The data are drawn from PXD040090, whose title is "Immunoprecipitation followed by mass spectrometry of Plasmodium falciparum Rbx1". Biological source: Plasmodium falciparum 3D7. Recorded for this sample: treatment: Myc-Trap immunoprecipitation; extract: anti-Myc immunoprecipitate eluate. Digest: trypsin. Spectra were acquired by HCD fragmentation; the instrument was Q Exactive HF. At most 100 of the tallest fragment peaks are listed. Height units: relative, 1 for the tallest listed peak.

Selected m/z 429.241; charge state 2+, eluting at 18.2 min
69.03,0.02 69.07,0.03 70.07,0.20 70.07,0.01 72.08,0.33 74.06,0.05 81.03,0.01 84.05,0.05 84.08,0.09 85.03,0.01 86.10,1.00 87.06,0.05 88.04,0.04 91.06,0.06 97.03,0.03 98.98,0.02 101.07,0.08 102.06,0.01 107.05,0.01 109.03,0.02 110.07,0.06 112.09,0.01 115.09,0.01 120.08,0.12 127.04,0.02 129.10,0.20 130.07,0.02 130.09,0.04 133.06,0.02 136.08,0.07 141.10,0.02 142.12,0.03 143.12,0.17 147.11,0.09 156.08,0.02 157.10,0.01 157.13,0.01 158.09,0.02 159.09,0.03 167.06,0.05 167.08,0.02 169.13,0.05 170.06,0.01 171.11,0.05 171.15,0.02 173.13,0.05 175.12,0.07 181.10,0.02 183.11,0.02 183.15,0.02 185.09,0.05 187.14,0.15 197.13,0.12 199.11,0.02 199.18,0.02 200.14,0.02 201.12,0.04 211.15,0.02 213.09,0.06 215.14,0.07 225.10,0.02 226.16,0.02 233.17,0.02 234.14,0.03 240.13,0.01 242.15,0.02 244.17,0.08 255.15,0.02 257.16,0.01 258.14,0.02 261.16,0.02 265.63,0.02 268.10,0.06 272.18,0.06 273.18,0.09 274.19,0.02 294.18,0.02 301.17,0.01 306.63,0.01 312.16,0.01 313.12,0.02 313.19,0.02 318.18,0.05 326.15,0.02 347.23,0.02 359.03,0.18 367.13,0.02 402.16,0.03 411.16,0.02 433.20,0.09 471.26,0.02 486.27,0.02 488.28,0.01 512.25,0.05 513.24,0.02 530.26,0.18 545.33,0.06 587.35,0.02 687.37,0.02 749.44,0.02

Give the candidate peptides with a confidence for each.
1. ITLPN(deam)GNK (prob. 99%)

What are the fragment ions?
  70.07 immonium P
  74.06 immonium T
  84.08 immonium K-NH3
  86.10 immonium L/I
  87.06 immonium N
  129.10 y1-H2O
  130.09 y1-NH3
  147.11 y1
  187.14 a2
  197.13 b2-H2O
  215.14 b2
  261.16 y2
  265.63 y5(2+)
  318.18 y3
  433.20 y4
  530.26 y5

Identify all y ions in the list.
y1, y2, y3, y4 and y5.

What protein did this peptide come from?
Adenosylhomocysteinase (PFE1050w, P50250), residues 373 to 380.